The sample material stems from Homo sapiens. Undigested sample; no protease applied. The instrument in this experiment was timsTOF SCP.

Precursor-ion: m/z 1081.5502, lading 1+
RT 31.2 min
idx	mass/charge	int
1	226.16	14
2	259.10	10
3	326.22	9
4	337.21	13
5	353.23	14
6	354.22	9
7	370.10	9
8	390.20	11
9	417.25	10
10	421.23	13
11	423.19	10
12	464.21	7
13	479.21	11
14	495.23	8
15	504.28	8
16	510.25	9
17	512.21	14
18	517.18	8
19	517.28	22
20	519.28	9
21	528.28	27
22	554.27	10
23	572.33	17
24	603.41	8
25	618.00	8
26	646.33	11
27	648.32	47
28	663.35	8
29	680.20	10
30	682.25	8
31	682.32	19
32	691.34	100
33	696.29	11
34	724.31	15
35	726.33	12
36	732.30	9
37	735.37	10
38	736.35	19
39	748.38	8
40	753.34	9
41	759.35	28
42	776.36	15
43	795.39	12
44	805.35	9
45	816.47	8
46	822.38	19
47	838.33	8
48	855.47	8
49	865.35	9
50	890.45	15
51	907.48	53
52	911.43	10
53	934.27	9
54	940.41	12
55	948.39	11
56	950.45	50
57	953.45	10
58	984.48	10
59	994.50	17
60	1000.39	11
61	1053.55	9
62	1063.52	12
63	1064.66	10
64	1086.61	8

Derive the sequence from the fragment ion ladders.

The precursor sits at m/z 1081.5502 with charge 1+, so the neutral mass is 1080.543 Da.

y ions: C-terminus first, starting mass water plus a proton (19.018):
y? 554.27: +535.25 = a gap of unknown composition
y? 682.32: +128.05 = Q
y? 907.48: +225.16 = possibly K + P
y? 994.50: +87.02 = S
Last y -> MH+ (whole peptide): 87.05 = S

b series, N-terminal end first, starting from the mass of a proton (1.007):
b? 528.28: +527.27 = a gap of unknown composition
b? 691.34: +163.06 = Y
b? 822.38: +131.04 = M
b? 950.45: +128.07 = Q
Delta mass, final b ion to full peptide (MH+ minus water): 113.09 = L/I

Together the steps give SS<225.16>QYMQL, with each open stretch written as its mass. I and L are not distinguished.

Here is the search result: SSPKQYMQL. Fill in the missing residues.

225.16 Da is PK, whose residues add up to 225.148.
Calculated mass 1080.527 Da; observed 1080.543 Da.

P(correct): 99%
Fragment matches: 354.22 is internal PKQ; 517.28 is internal PKQY; 528.28 is b5; 554.27 is y4; 648.32 is internal PKQYM; 663.35 is a6; 682.32 is y5; 691.34 is b6; 805.35 is b7-NH3; 822.38 is b7; 890.45 is y7-NH3; 907.48 is y7; 950.45 is b8; 994.50 is y8; 1063.52 is precursor-H2O